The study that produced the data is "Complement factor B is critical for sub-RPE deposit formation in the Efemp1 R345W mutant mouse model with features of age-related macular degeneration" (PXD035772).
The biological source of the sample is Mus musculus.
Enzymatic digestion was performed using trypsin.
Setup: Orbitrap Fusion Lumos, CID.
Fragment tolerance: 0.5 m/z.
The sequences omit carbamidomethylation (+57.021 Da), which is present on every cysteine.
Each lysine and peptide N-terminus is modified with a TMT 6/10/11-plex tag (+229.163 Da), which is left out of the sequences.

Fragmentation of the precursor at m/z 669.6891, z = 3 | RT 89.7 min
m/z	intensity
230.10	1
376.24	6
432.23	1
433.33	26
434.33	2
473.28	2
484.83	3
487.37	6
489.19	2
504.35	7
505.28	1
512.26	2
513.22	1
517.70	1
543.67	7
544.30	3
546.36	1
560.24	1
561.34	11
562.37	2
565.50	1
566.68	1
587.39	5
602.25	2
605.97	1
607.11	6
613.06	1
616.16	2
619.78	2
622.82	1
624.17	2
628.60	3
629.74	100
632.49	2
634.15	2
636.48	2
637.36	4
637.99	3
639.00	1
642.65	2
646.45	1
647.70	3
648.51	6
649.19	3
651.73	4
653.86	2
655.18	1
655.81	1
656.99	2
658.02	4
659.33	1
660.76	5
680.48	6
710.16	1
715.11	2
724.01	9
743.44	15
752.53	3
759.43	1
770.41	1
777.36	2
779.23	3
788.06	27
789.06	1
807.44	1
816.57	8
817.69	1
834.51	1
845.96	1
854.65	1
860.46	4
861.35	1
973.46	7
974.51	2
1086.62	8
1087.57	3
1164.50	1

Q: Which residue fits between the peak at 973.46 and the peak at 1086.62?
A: Spacing 113.16 -> leucine or isoleucine (L/I), residue mass 113.08.

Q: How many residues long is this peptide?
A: The peptide is 15 residues long.

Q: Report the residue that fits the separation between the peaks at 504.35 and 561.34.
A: They sit 56.99 apart, and that matches glycine (G) (residue mass 57.02).

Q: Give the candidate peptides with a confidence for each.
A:
* ENQCVIISGESGAGK	very strong, 99%

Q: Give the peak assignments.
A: y(1) at 376.24, y(2) at 433.33, y(3) at 504.35, y(4) at 561.34, y(5) at 648.51, b(5) at 860.46, b(6) at 973.46, b(7) at 1086.62, b(8)++ at 587.39, b(10)++ at 680.48, b(11)++ at 724.01, b(12)++ at 752.53, b(13)++ at 788.06, b(14)++ at 816.57, b(12)-H2O++ or b(4)-H2O at 743.44, y(2) isotope at 434.33, y(3) isotope at 505.28, y(4) isotope at 562.37, b(5) isotope at 861.35, b(6) isotope at 974.51, b(7) isotope at 1087.57

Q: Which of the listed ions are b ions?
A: b5, b6, b7, b8, b10, b11, b12, b13 and b14.

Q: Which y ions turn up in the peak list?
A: y1, y2, y3, y4 and y5.

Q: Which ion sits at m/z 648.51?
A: The ion y(5) gives the peak at m/z 648.51; it corresponds to the last 5 residues (SGAGK), charge 1+.